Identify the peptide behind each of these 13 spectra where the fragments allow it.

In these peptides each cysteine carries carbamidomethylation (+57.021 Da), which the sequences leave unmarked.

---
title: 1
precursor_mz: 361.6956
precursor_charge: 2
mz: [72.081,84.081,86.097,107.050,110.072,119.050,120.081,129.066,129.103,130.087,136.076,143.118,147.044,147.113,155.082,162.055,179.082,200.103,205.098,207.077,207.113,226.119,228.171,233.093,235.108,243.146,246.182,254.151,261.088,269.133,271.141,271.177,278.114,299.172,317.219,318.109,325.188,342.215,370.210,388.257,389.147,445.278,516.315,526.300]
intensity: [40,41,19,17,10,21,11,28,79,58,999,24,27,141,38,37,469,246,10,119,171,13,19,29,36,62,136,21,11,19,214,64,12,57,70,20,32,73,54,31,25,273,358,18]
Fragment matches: {"imm(Y)": 136.076, "y(6)": 516.315, "y(5)": 445.278, "AGA internal": 200.103, "AGAA internal": 271.141, "y(1)": 147.113, "y(2)": 246.182, "y(1)-H2O": 129.103, "y(3)": 317.219, "y(1)-NH3": 130.087, "GAAV internal": 299.172, "imm(K-NH3)": 84.081, "imm(V)": 72.081, "y(4)": 388.257, "AG internal": 129.066, "y(2)-H2O": 228.171}
Shortlist:
  [Acetyl]-YAGAAVK isolated at M+1 (prob. 0.90)
PTMs: acetylation on the N-terminus
Precursor neutral mass: 721.377 Da (M+1 peak)

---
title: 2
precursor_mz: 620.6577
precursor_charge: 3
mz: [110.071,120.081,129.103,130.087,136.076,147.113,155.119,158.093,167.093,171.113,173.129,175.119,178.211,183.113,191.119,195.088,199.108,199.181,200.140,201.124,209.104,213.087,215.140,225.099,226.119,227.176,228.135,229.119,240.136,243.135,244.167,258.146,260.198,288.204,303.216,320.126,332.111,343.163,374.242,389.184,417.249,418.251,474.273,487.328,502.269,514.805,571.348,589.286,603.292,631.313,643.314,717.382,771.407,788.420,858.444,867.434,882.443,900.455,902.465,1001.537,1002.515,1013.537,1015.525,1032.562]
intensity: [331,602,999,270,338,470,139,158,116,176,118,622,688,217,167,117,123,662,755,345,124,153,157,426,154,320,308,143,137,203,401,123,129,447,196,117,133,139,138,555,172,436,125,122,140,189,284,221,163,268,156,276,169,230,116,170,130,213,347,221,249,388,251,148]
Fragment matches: no assignments
Shortlist: not identified
Precursor neutral mass: 1858.951 Da

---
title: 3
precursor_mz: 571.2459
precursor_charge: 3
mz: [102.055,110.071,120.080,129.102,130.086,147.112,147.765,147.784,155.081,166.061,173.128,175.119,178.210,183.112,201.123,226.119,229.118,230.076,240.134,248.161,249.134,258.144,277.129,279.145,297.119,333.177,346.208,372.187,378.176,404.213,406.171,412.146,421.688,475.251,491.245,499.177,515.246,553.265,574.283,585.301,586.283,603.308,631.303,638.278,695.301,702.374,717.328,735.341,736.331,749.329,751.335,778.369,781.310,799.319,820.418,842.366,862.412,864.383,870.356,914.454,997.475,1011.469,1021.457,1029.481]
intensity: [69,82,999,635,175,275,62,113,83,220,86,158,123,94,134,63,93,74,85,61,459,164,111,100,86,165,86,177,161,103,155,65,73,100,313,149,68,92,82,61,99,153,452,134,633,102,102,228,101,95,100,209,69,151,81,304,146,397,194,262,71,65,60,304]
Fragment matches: {"imm(F)": 120.080, "y(1)-H2O": 129.102, "y(7)": 695.301, "y(7)-CH4SO": 631.303, "y(5)": 491.245, "y(8)": 842.366, "y(1)": 147.112, "y(8)-CH4SO": 778.369, "b(9)": 870.356, "KN[Deamidated]GA internal": 372.187, "y(1)-NH3": 130.086, "y(3)": 333.177, "y(2)-H2O": 258.144, "b(8)": 799.319, "b(5)": 499.177, "y(6)": 638.278, "y(4)": 404.213, "b(3)": 297.119, "a(2)": 155.081, "y(6)-CH4SO": 574.283, "y(8)++": 421.688, "imm(E)": 102.055, "b(8)-H2O": 781.310, "b(4)": 412.146, "y(11)-CH4SO": 1021.457}
Shortlist:
  [Gln->pyro-Glu]-QANDSKN[Deamidated]GAFGM[Oxidation]SAGEK (prob. 0.99)
PTMs: cyclisation to pyroglutamate on the N-terminus, deamidation on N7 and oxidation on M12
Error: +0.2 ppm
Precursor neutral mass: 1710.716 Da

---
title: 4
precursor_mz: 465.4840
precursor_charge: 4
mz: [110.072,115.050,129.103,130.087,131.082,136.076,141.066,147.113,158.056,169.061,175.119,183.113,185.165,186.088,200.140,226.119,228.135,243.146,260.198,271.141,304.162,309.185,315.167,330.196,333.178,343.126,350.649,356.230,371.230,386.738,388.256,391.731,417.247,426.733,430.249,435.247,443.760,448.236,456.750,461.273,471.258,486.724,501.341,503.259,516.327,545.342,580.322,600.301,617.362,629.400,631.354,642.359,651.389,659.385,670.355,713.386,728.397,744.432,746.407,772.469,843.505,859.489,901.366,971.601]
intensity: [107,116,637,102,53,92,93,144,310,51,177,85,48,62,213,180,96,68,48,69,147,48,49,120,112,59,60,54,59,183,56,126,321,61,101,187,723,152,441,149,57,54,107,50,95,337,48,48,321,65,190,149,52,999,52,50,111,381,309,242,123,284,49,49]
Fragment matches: {"y(5)": 659.385, "y(1)-H2O": 129.103, "b(2)": 200.140, "y(5)-NH3": 642.359, "y(1)": 147.113, "y(5)++": 330.196, "y(1)-NH3": 130.087, "imm(Y)": 136.076, "b(2)-NH3": 183.113, "y(2)-H2O": 243.146, "KLE internal": 371.230, "y(2)++": 131.082}
Shortlist:
  AKLEY[Phospho]N[Deamidated]LSLSEIRNK (prob. 0.60)
  AKLEYN[Deamidated]LS[Phospho]LSEIRNK (prob. 0.20)
  AKLEY[Phospho]NLSLSEIRNK isolated at M+1 (prob. 0.10)
Precursor neutral mass: 1857.907 Da

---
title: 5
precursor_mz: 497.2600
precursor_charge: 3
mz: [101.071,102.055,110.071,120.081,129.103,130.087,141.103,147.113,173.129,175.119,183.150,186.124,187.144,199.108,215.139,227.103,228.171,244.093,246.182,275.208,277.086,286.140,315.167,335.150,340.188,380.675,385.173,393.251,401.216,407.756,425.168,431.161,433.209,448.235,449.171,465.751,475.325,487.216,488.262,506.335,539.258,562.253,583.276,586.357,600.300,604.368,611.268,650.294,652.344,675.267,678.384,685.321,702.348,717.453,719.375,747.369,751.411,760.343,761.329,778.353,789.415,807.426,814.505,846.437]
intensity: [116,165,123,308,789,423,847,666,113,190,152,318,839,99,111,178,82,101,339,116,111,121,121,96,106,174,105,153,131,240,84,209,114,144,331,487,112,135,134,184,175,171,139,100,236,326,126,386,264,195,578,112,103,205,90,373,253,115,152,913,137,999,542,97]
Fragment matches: {"y(1)-H2O": 129.103, "y(1)": 147.113, "y(7)": 814.505, "y(1)-NH3": 130.087, "b(4)": 449.171, "y(5)": 604.368, "y(7)++": 407.756, "b(4)-H2O": 431.161, "y(6)": 717.453, "b(6)": 675.267, "imm(E)": 102.055, "b(6)-CH4SO": 611.268, "y(2)": 275.208, "y(4)": 475.325, "b(2)": 277.086, "EPI internal": 340.188, "b(4)-CH4SO": 385.173, "y(5)-H2O": 586.357}
Shortlist:
  M[Oxidation]ETAPEPIETVKK isolated at M+1 (prob. 0.99)
PTMs: oxidation on M1
Precursor neutral mass: 1488.758 Da (M+1 peak)

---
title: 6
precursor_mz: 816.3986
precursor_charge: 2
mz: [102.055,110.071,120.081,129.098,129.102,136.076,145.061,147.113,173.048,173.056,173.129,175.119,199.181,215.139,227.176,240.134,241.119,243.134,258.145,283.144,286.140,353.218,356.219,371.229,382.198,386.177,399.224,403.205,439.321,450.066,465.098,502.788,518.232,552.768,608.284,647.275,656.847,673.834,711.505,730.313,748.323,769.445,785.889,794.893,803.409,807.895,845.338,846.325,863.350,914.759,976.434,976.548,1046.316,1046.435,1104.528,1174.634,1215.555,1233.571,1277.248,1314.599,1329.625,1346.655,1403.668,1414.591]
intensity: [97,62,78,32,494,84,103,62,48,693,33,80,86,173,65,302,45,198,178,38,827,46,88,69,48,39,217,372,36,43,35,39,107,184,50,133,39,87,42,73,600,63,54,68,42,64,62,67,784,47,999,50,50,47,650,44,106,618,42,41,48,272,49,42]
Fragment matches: {"y(8)": 976.434, "y(7)": 863.350, "y(9)": 1104.528, "y(10)": 1233.571, "y(6)": 748.323, "y(3)": 403.205, "EK-H2O internal": 240.134, "y(11)": 1346.655, "LE internal": 243.134, "y(9)++": 552.768, "EK internal": 258.145, "LE-CO internal": 215.139, "y(5)": 647.275, "y(4)": 518.232, "y(10)-H2O": 1215.555, "imm(E)": 102.055, "ILE internal": 356.219, "y(11)++": 673.834, "IL-CO internal": 199.181, "y(1)": 175.119, "y(6)-H2O": 730.313, "LEK internal": 371.229, "y(7)-NH3": 846.325, "IL internal": 227.176, "y(7)-H2O": 845.338, "y(10)-H2O++": 608.284, "y(11)-NH3": 1329.625, "LEK-H2O internal": 353.218, "y(3)-NH3": 386.177}
Shortlist:
  [Acetyl]-EILEKLDTEDNNR isolated at M+1 (prob. 0.99)
PTMs: acetylation on the N-terminus
Precursor neutral mass: 1630.783 Da (M+1 peak)

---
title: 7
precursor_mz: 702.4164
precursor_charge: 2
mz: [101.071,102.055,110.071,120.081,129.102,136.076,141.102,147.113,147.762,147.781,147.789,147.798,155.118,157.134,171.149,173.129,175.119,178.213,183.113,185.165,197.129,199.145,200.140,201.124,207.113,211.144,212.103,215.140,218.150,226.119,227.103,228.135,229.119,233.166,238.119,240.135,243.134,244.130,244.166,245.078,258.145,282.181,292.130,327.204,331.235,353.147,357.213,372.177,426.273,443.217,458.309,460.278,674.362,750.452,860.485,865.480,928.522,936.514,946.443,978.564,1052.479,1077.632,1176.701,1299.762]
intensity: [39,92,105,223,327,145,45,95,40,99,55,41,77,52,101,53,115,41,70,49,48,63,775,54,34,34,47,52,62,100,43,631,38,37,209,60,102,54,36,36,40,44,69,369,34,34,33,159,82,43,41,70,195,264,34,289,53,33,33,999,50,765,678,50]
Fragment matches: no assignments
Shortlist: unidentified
Precursor neutral mass: 1402.818 Da

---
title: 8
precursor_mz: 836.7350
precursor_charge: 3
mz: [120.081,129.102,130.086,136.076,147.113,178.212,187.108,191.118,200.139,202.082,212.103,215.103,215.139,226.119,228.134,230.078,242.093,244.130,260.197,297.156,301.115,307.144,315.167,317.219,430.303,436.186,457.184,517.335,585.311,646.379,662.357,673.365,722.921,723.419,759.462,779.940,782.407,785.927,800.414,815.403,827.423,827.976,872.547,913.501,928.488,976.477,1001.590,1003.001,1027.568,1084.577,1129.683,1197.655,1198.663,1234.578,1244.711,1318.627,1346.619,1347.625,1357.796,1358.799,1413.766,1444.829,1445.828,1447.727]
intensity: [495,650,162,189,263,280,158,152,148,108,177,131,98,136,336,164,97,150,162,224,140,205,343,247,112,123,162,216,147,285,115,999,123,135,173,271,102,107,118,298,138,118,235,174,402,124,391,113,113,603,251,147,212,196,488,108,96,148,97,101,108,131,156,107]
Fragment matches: {"y(1)-H2O": 129.102, "y(11)": 1244.711, "y(9)": 1001.590, "INS internal": 315.167, "y(6)": 646.379, "y(14)++": 779.940, "y(1)": 147.113, "y(10)": 1129.683, "y(3)": 317.219, "y(8)": 872.547, "INS-H2O internal": 297.156, "y(5)": 517.335, "y(7)": 759.462, "y(1)-NH3": 130.086, "y(2)": 260.197, "y(13) 13C": 1445.828, "y(13)++ 13C": 723.419, "y(13)": 1444.829, "y(13)++": 722.921, "y(15)-NH3++": 827.976, "y(4)": 430.303, "y(12) 13C": 1358.799, "y(12)": 1357.796}
Shortlist:
  [Acetyl]-MNGS[Phospho]S[Phospho]RINSIDKELIESLGLK isolated at M+2 (prob. 0.70)
  [Acetyl]-MN[Deamidated]GS[Phospho]S[Phospho]RINSIDKELIESLGLK isolated at M+1 (prob. 0.10)
Precursor neutral mass: 2507.183 Da (M+2 peak)

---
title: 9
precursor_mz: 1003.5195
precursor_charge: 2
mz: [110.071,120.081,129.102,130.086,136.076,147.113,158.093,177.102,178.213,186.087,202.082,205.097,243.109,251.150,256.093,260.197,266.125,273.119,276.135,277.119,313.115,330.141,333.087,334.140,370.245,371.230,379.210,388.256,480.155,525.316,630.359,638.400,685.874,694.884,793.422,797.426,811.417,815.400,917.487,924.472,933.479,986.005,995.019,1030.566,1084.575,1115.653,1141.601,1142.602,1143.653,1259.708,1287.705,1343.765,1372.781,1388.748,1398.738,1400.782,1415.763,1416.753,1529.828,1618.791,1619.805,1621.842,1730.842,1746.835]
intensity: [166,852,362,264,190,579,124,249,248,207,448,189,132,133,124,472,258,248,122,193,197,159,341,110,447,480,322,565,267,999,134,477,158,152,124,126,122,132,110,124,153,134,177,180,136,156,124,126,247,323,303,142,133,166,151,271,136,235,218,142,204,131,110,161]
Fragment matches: no assignments
Shortlist: unknown
Precursor neutral mass: 2005.024 Da

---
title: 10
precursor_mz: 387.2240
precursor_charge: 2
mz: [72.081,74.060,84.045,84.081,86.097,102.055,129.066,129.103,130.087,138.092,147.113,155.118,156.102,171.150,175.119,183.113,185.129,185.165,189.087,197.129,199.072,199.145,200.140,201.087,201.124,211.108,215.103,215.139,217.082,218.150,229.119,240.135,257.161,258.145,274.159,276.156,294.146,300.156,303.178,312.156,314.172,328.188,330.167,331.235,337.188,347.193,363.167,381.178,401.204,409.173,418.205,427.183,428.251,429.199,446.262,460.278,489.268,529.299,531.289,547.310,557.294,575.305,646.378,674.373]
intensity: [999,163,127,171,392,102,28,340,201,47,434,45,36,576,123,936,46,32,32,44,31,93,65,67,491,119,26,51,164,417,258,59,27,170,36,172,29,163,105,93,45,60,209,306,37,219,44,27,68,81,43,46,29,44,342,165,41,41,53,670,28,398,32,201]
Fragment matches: {"y(5)": 547.310, "y(2)-NH3": 201.124, "y(1)": 147.113, "y(2)": 218.150, "imm(L/I)": 86.097, "y(1)-H2O": 129.103, "y(3)": 331.235, "LSE internal": 330.167, "y(1)-NH3": 130.087, "imm(K-NH3)": 84.081, "y(4)": 460.278, "a(1)": 84.045, "imm(E)": 102.055, "b(3)": 312.156, "SEIA internal": 401.204, "y(2)-H2O": 200.140, "EIA internal": 314.172, "a(2)": 197.129, "y(5)-H2O": 529.299, "y(5)++": 274.159, "b(3)-H2O": 294.146}
Shortlist:
  [Glu->pyro-Glu]-ELSEIAK isolated at M+2 (prob. 0.90)
PTMs: cyclisation to pyroglutamate on the N-terminus
Precursor neutral mass: 772.433 Da (M+2 peak)

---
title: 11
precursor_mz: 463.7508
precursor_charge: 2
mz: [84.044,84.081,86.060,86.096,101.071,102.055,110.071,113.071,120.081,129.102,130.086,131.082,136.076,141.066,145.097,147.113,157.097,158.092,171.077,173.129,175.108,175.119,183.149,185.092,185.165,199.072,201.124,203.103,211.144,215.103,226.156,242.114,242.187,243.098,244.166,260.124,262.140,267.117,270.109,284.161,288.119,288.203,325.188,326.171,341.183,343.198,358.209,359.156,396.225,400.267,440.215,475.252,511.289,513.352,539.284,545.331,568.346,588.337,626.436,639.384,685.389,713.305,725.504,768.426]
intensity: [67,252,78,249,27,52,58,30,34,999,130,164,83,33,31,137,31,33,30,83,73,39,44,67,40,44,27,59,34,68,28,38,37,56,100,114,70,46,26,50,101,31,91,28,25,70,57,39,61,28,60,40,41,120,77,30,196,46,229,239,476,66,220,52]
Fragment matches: no assignments
Shortlist: unknown
Precursor neutral mass: 925.487 Da

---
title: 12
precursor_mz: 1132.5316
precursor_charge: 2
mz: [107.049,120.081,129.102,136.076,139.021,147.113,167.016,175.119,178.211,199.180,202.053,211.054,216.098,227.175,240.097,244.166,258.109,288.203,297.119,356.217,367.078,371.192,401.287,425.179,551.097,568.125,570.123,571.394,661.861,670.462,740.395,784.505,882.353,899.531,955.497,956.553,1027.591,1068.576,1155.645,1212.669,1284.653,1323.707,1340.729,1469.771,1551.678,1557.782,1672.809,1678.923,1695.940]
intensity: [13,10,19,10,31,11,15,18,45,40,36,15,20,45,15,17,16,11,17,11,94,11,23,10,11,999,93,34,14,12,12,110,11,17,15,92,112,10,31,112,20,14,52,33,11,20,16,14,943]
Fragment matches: no assignments
Shortlist: unassigned
Precursor neutral mass: 2263.049 Da

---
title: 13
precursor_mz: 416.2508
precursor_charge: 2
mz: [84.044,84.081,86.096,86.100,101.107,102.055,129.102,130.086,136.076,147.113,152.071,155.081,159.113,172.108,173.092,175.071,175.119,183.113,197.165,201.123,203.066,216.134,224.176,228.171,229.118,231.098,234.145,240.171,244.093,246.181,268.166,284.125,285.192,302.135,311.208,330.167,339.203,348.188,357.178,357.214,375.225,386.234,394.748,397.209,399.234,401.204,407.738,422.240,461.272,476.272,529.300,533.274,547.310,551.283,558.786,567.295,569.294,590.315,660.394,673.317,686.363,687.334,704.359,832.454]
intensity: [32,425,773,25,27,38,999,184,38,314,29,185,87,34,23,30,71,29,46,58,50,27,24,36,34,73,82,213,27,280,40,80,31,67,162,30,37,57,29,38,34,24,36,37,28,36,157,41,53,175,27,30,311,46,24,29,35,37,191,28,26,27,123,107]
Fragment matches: no assignments
Shortlist: no reliable match
Precursor neutral mass: 830.487 Da

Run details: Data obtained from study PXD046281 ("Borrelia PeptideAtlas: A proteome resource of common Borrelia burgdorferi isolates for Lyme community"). Biological source: Borreliella burgdorferi.